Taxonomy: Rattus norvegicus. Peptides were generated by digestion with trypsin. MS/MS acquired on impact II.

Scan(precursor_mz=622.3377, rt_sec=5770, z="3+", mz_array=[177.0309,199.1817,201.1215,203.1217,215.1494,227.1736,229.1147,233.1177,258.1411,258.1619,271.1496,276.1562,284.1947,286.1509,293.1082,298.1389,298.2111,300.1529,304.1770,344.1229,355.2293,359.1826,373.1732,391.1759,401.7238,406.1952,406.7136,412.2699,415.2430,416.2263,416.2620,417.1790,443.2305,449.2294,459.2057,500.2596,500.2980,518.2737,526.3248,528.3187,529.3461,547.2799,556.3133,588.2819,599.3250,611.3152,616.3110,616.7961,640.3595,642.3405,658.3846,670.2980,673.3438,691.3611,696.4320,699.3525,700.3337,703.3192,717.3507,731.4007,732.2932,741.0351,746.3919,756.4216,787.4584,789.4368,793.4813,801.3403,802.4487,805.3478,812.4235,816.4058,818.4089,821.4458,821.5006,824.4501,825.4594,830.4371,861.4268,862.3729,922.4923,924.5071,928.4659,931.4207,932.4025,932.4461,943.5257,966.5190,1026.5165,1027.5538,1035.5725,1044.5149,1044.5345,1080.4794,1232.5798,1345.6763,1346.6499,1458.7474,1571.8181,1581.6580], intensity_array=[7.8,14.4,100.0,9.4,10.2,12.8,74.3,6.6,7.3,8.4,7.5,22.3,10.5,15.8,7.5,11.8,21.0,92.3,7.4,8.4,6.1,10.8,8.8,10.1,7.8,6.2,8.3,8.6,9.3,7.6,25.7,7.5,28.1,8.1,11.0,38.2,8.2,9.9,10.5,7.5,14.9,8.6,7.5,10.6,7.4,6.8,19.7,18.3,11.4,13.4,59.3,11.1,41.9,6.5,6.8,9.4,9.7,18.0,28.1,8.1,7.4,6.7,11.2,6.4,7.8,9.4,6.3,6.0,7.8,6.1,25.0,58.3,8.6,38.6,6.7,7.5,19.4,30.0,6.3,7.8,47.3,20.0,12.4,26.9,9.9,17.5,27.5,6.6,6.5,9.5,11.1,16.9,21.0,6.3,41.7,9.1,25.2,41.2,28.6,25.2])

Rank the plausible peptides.
SPQFGVTLLTYELLQR (near certain, 99%)

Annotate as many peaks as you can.
258.1411,internal-GVT
286.1509,y2-NH3
355.2293,internal-LLQ
406.1952,internal-YEL
416.2620,y3
529.3461,y4
616.3110,b6
658.3846,y5
699.3525,b7-H2O
700.3337,b7-NH3
717.3507,b7
812.4235,b8-H2O
821.4458,y6
830.4371,b8
922.4923,y7
943.5257,b9
1027.5538,b10-NH3
1035.5725,y8

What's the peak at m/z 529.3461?
m/z 529.3461 is labelled y4, which refers to the last 4 residues (LLQR), charge 1+.

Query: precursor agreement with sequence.
Calc. m/z 622.3438, error -9.7 ppm.

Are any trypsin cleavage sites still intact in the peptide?
The peptide contains none.

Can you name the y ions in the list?
y3, y4, y5, y6, y7 and y8.